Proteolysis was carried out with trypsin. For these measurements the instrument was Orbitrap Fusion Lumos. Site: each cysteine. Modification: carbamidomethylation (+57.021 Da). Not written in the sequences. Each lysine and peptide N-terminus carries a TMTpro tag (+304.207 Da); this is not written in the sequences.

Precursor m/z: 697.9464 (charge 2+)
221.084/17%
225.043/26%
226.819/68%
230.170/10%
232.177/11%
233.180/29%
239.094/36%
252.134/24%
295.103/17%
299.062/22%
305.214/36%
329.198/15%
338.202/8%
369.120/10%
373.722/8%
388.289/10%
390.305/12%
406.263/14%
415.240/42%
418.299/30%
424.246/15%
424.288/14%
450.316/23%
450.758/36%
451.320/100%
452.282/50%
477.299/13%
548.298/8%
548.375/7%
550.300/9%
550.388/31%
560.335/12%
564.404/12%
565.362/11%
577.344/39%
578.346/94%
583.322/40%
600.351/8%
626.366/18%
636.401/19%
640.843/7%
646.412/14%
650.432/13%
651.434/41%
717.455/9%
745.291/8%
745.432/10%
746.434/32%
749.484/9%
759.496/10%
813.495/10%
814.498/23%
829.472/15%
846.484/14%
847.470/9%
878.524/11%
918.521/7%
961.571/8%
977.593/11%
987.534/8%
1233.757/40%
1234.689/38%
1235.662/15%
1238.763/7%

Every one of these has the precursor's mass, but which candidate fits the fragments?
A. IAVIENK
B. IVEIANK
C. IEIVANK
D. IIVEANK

Candidate B. Number of matched b and y ions: 4 for A, 9 for B, 6 for C and 6 for D.

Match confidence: very strong, 99%
Fragment matches:
y1 451.320
cleaved tag 305.214
b1 418.299
y3 636.401
b3 646.412
a1 390.305
y2 565.362
y6 977.593
y5 878.524
b4 759.496
y4 749.484
Probably co-isolated: TATPATASQFYTVK [z=3] - b2 477.299, y2 550.388, b3 578.346, y3 651.434, b5 746.434, y4 814.498, b7 918.521, y5 961.571